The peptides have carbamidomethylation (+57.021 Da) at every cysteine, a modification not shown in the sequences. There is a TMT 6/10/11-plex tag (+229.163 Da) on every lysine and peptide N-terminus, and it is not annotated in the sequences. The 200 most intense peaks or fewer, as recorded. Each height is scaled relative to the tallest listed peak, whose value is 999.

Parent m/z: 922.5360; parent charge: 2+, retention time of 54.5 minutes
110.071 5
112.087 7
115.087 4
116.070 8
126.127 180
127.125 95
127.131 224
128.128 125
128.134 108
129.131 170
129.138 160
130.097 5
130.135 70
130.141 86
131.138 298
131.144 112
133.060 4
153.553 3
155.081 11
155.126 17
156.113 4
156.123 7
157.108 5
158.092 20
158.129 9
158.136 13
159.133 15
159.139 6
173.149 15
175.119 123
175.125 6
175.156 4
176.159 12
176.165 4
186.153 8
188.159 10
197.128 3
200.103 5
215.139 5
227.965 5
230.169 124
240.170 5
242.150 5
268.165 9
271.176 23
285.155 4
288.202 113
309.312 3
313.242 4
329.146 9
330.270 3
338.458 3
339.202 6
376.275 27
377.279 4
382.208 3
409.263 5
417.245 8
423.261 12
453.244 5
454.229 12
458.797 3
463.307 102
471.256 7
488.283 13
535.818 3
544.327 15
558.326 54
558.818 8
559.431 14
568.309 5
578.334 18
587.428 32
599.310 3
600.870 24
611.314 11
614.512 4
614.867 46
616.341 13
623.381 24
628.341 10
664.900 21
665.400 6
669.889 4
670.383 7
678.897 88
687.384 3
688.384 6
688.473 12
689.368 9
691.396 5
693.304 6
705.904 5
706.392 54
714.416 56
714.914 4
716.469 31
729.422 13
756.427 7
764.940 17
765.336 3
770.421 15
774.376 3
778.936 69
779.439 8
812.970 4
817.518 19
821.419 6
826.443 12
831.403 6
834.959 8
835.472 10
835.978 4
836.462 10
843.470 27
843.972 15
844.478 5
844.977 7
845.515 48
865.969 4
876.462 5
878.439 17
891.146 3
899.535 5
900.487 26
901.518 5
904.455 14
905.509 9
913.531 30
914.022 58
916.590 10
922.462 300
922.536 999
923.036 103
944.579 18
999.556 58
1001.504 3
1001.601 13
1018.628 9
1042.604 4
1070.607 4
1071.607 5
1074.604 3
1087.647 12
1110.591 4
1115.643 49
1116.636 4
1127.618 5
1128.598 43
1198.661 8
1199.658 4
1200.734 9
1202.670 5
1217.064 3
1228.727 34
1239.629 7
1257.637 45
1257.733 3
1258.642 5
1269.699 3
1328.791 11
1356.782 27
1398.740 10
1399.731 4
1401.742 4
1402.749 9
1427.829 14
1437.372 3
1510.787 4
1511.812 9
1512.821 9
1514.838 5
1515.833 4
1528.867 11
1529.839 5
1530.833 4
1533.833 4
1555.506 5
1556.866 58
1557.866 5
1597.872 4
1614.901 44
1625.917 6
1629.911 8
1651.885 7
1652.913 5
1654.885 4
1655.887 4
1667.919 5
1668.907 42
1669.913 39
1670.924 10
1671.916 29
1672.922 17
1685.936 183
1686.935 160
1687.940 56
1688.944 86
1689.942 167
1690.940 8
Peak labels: 922.536 (precursor++), 131.138 (reporter ion), 127.131 (reporter ion), 126.127 (reporter ion), 129.131 (reporter ion), 129.138 (reporter ion), 128.128 (reporter ion), 230.169 (whole tag), 175.119 (y1), 288.202 (y2), 131.144 (reporter ion), 128.134 (reporter ion), 923.036 (precursor++ isotope), 127.125 (reporter ion), 678.897 (b8++), 130.141 (reporter ion), 130.135 (reporter ion), 778.936 (b10++), 1556.866 (b10), 914.022 (precursor-NH3++), 999.556 (y9), 714.416 (b9++), 558.326 (b6++), 1115.643 (b6), 845.515 (b3), 614.867 (b7++), 1257.637 (y11), 1128.598 (y10), 1228.727 (b7), 587.428 (b1), 716.469 (b2), 913.531 (precursor-H2O++), 1356.782 (b8), 843.470 (y7), 900.487 (y8), 271.176 (y2-NH3), 158.092 (y1-NH3), 817.518 (a3), 944.579 (b4), 770.421 (b10-NH3++), 1427.829 (b9), 559.431 (a1), 729.422 (y6), 488.283 (y4), 616.341 (y5), 1001.601 (b5), 688.473 (a2), 826.443 (y7-NH3), 1087.647 (a6), 1528.867 (a10), 1328.791 (a8), 835.472 (b11++), 916.590 (a4), 329.146 (internal-QAE), 1200.734 (a7), 779.439 (b10++ isotope), 417.245 (y3), 112.087 (imm. R-NH3), 670.383 (b8-NH3++), 471.256 (y4-NH3), 1239.629 (y11-H2O), 242.150 (internal-LQ), 1557.866 (b10 isotope), 200.103 (internal-QA), 1258.642 (y11 isotope), 1652.913 (b11-NH3), 157.108 (y1-H2O), 844.478 (y7 isotope), 705.904 (b9-NH3++), 1110.591 (y10-H2O), 669.889 (b8-H2O++), 285.155 (internal-GNL), 714.914 (b9++ isotope), 835.978 (b11++ isotope), 599.310 (y5-NH3)
What it could be:
- KEEVGNLQAEIR, probability 99%
Share of listed intensity explained: 67%
Bond coverage: 11 of 11
Species: Drosophila melanogaster
Measured neutral mass: 1843.057 Da
Order taken from the database: none

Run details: Source species: Drosophila melanogaster. Sample details: material: embryos; time: 18-24 h after egg laying; extract: anti-HA immunoprecipitation; mixed conditions: BRWD3-HA IP and Oregon-R control IP, 3 replicates each. The enzyme used for digestion was trypsin. The mass spectrometer used was Orbitrap Fusion, with HCD as the fragmentation method.